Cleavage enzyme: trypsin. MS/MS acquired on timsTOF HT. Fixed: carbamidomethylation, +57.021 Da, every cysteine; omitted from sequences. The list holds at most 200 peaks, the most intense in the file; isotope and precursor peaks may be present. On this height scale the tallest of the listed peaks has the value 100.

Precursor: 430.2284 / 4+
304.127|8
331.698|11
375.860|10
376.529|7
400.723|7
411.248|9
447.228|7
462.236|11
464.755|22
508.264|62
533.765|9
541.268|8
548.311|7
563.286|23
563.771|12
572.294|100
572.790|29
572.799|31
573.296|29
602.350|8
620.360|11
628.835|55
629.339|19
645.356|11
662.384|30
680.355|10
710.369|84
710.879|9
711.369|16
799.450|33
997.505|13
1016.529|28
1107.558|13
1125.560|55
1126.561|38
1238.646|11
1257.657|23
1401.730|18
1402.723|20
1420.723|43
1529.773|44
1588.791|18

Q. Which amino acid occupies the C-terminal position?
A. The residue is arginine (R).

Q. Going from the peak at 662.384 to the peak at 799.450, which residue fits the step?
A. Taking the difference yields 137.066, in agreement with histidine (H), residue mass 137.059.

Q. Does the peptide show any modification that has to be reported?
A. No modifications to list.

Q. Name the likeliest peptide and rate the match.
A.
1) LGQYLQSEHPHRPR [99%]

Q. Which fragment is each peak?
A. 572.294 is y9^2+; 710.369 is y11^2+; 508.264 is y8^2+; 628.835 is y10^2+; 1125.560 is y9-H2O; 1529.773 is y12-H2O; 1126.561 is y9-H2O isotope; 799.450 is y6; 572.799 is y9^2+ isotope; 662.384 is y5; 573.296 is y9^2+ 2nd isotope; 563.286 is y9-H2O^2+; 1402.723 is y11-H2O isotope; 629.339 is y10^2+ isotope; 1401.730 is y11-H2O; 997.505 is y8-H2O; 645.356 is y5-NH3; 462.236 is b4; 1238.646 is y10-H2O; 331.698 is y5^2+; 411.248 is y3-NH3; 548.311 is y4-NH3

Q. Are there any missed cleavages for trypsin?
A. None were missed.

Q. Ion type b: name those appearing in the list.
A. b4.

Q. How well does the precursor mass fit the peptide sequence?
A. +2.1 ppm, based on a calculated m/z of 430.2275.

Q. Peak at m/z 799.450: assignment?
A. Identity of m/z 799.450: y6 - the last 6 residues (HPHRPR), charge 1+.